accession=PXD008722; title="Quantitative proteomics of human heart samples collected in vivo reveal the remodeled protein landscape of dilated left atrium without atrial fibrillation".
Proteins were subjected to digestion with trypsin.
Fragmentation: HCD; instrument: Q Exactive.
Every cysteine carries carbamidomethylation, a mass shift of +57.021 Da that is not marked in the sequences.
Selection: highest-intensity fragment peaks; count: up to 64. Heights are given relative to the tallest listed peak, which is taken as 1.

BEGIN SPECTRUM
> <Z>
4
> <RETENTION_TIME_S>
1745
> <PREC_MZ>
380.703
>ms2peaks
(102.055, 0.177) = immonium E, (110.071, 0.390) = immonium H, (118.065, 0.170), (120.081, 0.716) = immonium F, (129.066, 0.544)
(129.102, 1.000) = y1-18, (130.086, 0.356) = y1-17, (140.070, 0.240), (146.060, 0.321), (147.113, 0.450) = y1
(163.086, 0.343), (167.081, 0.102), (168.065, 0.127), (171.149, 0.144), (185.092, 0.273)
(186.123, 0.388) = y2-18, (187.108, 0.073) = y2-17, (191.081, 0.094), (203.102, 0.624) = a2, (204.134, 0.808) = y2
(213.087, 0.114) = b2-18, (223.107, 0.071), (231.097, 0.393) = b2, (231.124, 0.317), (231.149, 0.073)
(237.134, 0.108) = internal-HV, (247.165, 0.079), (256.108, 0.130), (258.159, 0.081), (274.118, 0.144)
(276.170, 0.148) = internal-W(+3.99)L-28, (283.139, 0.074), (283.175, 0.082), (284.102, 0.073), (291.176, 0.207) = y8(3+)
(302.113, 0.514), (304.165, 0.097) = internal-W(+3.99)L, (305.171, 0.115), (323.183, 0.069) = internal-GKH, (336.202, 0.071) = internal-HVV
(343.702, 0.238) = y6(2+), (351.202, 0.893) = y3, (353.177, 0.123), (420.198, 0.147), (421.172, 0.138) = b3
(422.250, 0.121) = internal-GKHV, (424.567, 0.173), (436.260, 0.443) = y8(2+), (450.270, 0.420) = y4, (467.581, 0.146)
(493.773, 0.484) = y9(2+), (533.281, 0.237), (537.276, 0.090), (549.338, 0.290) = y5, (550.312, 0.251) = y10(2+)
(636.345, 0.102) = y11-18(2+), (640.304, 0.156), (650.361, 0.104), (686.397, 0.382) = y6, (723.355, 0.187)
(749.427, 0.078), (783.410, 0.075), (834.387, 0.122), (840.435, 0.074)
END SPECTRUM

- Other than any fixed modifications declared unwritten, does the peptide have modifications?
  Yes, the peptide is modified: oxidation to kynurenine on W3.

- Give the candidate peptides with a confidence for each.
  TEW(+3.99)LDGKHVVFGK
ID confidence: 90%

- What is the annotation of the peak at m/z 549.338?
  The ion observed at m/z 549.338 is y5. It represents the last 5 residues (VVFGK), charge 1+.

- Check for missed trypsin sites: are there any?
  1, C-terminal to K7.

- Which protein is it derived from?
  Peptidyl-prolyl cis-trans isomerase A (PPIA, P62937), residues 119 to 131.

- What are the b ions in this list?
  b2 and b3.